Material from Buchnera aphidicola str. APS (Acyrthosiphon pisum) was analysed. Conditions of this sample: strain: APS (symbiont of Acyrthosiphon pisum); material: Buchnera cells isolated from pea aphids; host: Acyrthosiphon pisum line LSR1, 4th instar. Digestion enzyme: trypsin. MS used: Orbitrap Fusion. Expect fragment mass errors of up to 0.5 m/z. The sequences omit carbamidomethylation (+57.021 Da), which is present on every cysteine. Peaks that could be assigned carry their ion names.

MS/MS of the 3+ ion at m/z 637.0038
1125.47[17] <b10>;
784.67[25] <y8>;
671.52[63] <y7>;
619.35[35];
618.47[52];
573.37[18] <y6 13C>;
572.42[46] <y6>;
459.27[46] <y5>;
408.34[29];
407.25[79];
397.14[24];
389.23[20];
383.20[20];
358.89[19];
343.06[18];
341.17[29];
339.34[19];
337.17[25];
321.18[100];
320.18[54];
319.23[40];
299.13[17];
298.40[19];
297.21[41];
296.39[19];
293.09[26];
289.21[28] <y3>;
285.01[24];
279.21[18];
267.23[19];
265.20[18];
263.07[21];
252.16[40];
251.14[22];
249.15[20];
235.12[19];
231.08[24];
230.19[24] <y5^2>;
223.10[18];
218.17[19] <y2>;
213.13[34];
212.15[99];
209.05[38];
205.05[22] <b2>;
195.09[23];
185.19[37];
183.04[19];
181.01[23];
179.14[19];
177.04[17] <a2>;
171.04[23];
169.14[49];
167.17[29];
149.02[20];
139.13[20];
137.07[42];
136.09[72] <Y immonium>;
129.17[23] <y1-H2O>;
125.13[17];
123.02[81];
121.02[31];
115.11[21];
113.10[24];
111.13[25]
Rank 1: FGEDVDDIAYLVIGIAAK (fairly high, 90%)
Precursor error: +0.8 ppm
Bond coverage: 7 of 17
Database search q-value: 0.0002
From protein: PTS system mannitol-specific EIICBA component (mtlA, P57635)
Precursor neutral mass: 1907.990 Da